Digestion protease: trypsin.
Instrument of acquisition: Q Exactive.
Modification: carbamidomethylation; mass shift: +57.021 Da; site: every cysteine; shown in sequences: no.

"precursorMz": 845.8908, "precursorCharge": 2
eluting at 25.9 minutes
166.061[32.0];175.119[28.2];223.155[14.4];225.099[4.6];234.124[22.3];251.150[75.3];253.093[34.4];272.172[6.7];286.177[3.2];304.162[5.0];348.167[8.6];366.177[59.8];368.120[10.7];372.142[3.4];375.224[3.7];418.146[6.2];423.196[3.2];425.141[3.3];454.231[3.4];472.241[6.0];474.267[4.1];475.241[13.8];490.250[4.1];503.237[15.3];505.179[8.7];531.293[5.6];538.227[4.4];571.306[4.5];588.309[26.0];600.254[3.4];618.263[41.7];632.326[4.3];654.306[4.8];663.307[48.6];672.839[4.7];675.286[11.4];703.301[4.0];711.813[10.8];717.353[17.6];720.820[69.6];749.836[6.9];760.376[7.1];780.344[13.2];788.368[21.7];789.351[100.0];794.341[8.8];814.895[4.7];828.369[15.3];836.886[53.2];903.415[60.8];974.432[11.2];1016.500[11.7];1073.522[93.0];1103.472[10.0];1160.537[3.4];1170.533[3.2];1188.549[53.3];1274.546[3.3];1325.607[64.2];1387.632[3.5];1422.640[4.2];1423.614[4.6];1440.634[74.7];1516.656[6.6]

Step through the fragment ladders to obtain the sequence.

In neutral form, the 2+ precursor at m/z 845.8908 has a mass of 1689.767 Da.

y series, reading in from the C-terminus, initial value water plus a proton (19.018):
y1 175.119: +156.101 = R
y2 304.162: +129.043 = E
y4 474.267: +170.105 = a gap that fits A + V, or G + L/I (order open)
y5 531.293: +57.026 = G
y6 588.309: +57.016 = G
y7 717.353: +129.044 = E
y? 903.415: +186.062 = a gap that fits W, or A + D, or E + G (order open)
y? 1016.500: +113.085 = L/I
y? 1073.522: +57.022 = G
y? 1188.549: +115.027 = D
y? 1325.607: +137.058 = H
y? 1440.634: +115.027 = D
Subtract the last y ion from the whole peptide (MH+): 250.14 = a gap that fits H + L/I (order open)

Starting from a proton (1.007), the b series reads from the N-terminus:
b2 251.150: +250.143 = a gap that fits H + L/I (order open)
b3 366.177: +115.027 = D
b4 503.237: +137.060 = H
b5 618.263: +115.026 = D
b6 675.286: +57.023 = G
b7 788.368: +113.082 = L/I
b? 974.432: +186.064 = a gap that fits W, or A + D, or E + G (order open)
b? 1103.472: +129.040 = E
b? 1274.546: +171.074 = a gap that fits G + N (order open)
b? 1387.632: +113.086 = L/I
b? 1516.656: +129.024 = E
Subtracting water and the last b ion from MH+: 156.11 = R

Joining the ladders at b 1274.546 and y 474.267: 57.03 = G

From these steps alone: (250.143 Da)DHDGL(186.064 Da)EGGGLER. L stands for leucine or isoleucine, which have the same mass.

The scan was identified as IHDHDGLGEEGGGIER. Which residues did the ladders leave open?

The gap of 250.143 is IH, calculated 250.143.
The gap of 186.064 is GE, calculated 186.064.
Its calculated mass is 1689.771 Da, and the precursor gives 1689.767.

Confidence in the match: very high, 99%
Interpreted peaks: 175.119 = y1; 223.155 = a2; 225.099 = internal-HD-CO; 251.150 = b2; 253.093 = internal-HD; 304.162 = y2; 348.167 = b3-H2O; 366.177 = b3; 368.120 = internal-DHD; 423.196 = b8^2; 425.141 = internal-DHDG; 474.267 = y4; 475.241 = a4; 503.237 = b4; 505.179 = internal-HDHD; 531.293 = y5; 588.309 = y6; 600.254 = b5-H2O; 618.263 = b5; 654.306 = y13-H2O^2; 663.307 = y13^2; 675.286 = b6; 711.813 = y14-H2O^2; 717.353 = y7; 720.820 = y14^2; 749.836 = b15-H2O^2; 760.376 = a7; 780.344 = y15-H2O^2; 788.368 = b7; 789.351 = y15^2; 836.886 = precursor-H2O^2; 903.415 = y9; 974.432 = b9; 1016.500 = y10; 1073.522 = y11; 1103.472 = b10; 1170.533 = y12-H2O; 1188.549 = y12; 1274.546 = b13; 1325.607 = y13; 1387.632 = b14; 1423.614 = y14-NH3; 1440.634 = y14; 1516.656 = b15